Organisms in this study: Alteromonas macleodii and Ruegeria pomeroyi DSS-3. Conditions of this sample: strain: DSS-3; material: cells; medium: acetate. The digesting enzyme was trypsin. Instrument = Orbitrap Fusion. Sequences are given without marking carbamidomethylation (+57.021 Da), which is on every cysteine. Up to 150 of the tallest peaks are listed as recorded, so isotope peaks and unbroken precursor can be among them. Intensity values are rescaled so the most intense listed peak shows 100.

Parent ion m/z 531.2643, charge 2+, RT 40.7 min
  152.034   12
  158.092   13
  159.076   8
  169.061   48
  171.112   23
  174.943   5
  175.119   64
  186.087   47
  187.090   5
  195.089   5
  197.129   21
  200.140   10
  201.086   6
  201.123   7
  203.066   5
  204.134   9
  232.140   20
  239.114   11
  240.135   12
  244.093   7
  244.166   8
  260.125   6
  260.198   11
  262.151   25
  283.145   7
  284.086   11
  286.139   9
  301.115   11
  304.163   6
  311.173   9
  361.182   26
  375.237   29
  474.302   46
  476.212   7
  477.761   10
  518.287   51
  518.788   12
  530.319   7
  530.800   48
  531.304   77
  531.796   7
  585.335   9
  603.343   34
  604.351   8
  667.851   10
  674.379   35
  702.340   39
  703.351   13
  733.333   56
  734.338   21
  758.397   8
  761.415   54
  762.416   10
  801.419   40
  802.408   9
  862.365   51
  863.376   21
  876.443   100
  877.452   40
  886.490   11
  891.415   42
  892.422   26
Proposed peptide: GQDSAEVISR, secure
Molecular formula: C42H72N14O18 | Calculated mass: 1060.5149 Da | Error: -0.8 ppm | Share of listed intensity explained: 44% | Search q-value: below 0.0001 | Source protein: Guanylate kinase (gmk, Q5LS25) | Order taken from the database: G1-Q2
Annotation:
158.092 → a2
159.076 → internal SA
169.061 → b2-NH3
175.119 → y1
186.087 → b2
187.090 → b2 iso1
201.086 → internal AE
201.123 → internal IS
203.066 → internal DS
244.093 → internal QD
262.151 → y2
284.086 → b3-NH3
301.115 → b3
375.237 → y3
474.302 → y4
585.335 → y5-H2O
603.343 → y5
604.351 → y5 iso1
674.379 → y6
761.415 → y7
762.416 → y7 iso1
876.443 → y8
877.452 → y8 iso1